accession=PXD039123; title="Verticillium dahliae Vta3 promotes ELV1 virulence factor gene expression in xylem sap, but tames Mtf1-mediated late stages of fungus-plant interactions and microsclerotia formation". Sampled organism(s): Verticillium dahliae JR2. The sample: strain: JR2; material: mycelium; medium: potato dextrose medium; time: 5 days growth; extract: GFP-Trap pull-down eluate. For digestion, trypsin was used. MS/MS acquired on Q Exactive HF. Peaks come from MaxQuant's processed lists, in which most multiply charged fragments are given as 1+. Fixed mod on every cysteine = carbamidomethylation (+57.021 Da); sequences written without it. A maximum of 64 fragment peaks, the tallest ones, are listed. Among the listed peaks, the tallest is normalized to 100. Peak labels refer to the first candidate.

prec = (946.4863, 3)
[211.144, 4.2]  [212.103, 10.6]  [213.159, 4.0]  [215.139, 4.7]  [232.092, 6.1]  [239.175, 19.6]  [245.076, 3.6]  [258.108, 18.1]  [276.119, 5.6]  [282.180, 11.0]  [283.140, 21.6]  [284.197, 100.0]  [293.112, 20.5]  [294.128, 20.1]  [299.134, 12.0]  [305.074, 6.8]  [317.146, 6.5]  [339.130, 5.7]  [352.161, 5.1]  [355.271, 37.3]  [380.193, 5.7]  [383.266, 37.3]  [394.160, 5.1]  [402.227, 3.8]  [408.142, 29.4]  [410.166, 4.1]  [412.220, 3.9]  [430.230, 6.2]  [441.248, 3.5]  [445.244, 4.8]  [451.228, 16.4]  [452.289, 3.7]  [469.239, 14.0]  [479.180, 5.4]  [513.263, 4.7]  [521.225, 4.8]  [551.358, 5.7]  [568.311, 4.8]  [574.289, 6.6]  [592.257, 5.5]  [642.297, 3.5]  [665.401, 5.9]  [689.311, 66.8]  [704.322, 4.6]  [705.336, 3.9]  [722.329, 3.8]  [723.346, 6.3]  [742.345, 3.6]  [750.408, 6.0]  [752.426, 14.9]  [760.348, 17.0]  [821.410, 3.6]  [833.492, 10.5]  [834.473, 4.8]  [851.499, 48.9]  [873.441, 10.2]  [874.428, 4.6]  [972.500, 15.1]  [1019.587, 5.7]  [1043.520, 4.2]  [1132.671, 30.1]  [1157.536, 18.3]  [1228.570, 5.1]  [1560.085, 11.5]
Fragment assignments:
284.20: b3
689.31: int PALYED
851.50: b9
383.27: b4
355.27: a4
1132.67: b12
408.14: int YED
283.14: int PNA
294.13: y3
752.43: b8
469.24: int PNASV
282.18: int PAL
833.49: b9-H2O
574.29: int PALYE
317.15: int TGSA
723.35: y8
665.40: b7
1019.59: b11
276.12: y3-H2O
479.18: int YEDA
394.16: int YET
445.24: int PALY
521.23: int LYED
834.47: b9-NH3
705.34: y8-H2O
Assignment: VAIVPNASVPALYEDALVYETGSAITSS
ID confidence: 0.90
Formula: C127H201N29O44; Calculated monoisotopic mass: 2836.4382 Da; Error: -0.4 ppm; Share of listed intensity explained: 63%; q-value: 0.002